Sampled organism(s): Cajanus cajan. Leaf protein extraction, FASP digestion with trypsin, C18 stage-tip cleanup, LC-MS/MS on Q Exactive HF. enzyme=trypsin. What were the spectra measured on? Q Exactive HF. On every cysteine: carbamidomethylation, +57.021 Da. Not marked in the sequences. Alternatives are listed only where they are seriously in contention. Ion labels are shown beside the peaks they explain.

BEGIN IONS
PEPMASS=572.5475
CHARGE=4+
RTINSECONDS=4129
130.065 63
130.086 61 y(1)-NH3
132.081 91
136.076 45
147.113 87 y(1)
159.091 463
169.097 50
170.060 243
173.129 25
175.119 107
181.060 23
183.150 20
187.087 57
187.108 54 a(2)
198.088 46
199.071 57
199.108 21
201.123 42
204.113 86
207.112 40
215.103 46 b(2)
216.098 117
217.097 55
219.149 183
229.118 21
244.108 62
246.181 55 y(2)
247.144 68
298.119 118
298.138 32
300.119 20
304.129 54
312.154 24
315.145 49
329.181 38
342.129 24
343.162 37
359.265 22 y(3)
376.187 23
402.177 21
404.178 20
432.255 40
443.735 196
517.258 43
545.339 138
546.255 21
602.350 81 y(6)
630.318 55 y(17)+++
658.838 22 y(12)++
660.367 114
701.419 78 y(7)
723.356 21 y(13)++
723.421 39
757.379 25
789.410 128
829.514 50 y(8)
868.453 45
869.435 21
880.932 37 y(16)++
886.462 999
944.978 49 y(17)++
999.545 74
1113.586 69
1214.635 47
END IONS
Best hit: VDAIKDSLENDEEKVGADIVK
Probability: 99%
Next best: none in contention
Formula: C97H163N25O38 | Precursor mass error: +0.8 ppm | Explained intensity: 14% | Bonds covered: 11 of 20 | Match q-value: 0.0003 | Neutral mass: 2286.161 Da